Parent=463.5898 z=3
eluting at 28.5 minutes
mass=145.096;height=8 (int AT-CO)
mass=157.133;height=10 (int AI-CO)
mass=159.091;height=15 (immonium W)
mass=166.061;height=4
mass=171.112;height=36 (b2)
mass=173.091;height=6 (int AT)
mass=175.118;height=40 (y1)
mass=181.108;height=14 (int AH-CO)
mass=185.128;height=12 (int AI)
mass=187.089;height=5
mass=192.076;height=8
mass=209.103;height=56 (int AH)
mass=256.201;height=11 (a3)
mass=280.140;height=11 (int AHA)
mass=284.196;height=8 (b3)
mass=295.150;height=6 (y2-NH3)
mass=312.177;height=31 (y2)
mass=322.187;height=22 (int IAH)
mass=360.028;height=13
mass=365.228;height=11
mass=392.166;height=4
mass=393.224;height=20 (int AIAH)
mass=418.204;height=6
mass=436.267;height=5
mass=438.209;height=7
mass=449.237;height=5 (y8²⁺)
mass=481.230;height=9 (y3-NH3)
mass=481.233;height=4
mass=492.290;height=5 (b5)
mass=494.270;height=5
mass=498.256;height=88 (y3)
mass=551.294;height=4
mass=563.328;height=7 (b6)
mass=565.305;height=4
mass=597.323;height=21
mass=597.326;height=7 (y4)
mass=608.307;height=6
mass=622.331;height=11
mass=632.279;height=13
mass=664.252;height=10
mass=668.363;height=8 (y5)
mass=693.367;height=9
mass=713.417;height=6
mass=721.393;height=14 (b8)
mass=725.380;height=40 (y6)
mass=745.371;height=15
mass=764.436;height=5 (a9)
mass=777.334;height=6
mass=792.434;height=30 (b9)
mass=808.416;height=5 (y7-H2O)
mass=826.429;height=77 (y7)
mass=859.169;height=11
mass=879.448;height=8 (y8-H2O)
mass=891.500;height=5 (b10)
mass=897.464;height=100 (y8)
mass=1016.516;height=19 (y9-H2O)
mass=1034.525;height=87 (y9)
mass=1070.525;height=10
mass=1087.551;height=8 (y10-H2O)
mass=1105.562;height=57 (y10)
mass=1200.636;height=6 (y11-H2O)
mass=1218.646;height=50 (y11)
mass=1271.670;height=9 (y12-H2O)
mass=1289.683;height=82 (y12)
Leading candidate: VAIAHATGAVWHR (confidence 99%)
PTMs: none
Formula: C63H97N21O15
Calculated monoisotopic mass: 1387.7473 Da
Precursor mass error: +0.2 ppm
Matched intensity: 84%
Bond coverage: 12 of 12
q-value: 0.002
Neutral mass: 1387.748 Da
Residues whose order the peaks leave open: none

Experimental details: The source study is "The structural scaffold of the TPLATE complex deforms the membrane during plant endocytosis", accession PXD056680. The sample under study is from Arabidopsis thaliana. Enzyme: trypsin. Method used for fragmentation: HCD.